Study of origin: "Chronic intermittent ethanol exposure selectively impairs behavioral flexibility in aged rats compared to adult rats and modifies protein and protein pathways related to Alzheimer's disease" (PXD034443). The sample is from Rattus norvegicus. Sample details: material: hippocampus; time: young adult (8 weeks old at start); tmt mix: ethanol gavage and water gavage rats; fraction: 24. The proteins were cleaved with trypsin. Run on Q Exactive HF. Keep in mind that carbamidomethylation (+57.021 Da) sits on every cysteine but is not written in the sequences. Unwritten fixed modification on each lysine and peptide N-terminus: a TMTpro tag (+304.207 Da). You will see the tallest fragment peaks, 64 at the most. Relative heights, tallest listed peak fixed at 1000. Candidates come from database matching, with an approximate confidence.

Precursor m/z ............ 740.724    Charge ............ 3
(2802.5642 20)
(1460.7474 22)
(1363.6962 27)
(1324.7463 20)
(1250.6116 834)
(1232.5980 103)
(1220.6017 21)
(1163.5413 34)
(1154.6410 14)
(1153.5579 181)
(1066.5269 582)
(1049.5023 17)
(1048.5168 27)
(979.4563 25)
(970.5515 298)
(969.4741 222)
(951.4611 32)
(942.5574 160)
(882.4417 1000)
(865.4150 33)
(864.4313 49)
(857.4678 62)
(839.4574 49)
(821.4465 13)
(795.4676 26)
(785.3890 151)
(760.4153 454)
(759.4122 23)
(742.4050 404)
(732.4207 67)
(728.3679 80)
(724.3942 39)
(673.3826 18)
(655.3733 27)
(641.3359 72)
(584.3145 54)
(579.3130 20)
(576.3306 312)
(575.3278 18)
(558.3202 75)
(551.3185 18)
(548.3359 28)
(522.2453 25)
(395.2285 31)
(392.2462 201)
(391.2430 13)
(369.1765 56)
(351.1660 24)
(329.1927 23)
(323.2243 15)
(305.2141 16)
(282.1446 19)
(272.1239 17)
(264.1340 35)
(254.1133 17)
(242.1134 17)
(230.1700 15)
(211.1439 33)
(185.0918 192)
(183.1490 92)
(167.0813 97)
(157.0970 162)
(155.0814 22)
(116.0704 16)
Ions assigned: 329.1927 y_3+; 584.3145 y_6+; 641.3359 y_7+; 728.3679 y_8+; 785.3890 y_9+; 882.4417 y_10+; 969.4741 y_11+; 1066.5269 y_12+; 1153.5579 y_13+; 1250.6116 y_14+; 1363.6962 y_15+; 1460.7474 y_16+; 392.2462 b_1+; 576.3306 b_3+; 673.3826 b_4+; 760.4153 b_5+; 857.4678 b_6+; 970.5515 b_7+; 1154.6410 b_9+; 864.4313 y_10-H2O+; 865.4150 y_10-NH3+; 951.4611 y_11-H2O+; 1048.5168 y_12-H2O+; 1049.5023 y_12-NH3+; 1232.5980 y_14-H2O+; 558.3202 b_3-H2O+; 655.3733 b_4-H2O+; 742.4050 b_5-H2O+; 839.4574 b_6-H2O+; 548.3359 a_3+; 732.4207 a_5+; 942.5574 a_7+; 155.0814 int(PG); 157.0970 int(PS-CO); 167.0813 int(PS-H2O); 183.1490 int(PL-CO); 185.0918 int(PS); 211.1439 int(PL); 242.1134 int(SPG); 254.1133 int(SPS-H2O); 264.1340 int(PSP-H2O); 272.1239 int(SPS); 282.1446 int(PSP); 369.1765 int(PSPS); 395.2285 int(PSPL); 579.3130 int(PSPSPL); 305.2141 tag ion
Possible peptides:
1) SPSPSPLPSPSPGSGPSAGPR, probability 0.99
Mods: only the fixed ones
Calculated mass: 2219.1507 Da
Bonds covered: 15 of 20
Residues the ladder does not order: P2-S3, P16-A18, G19-R21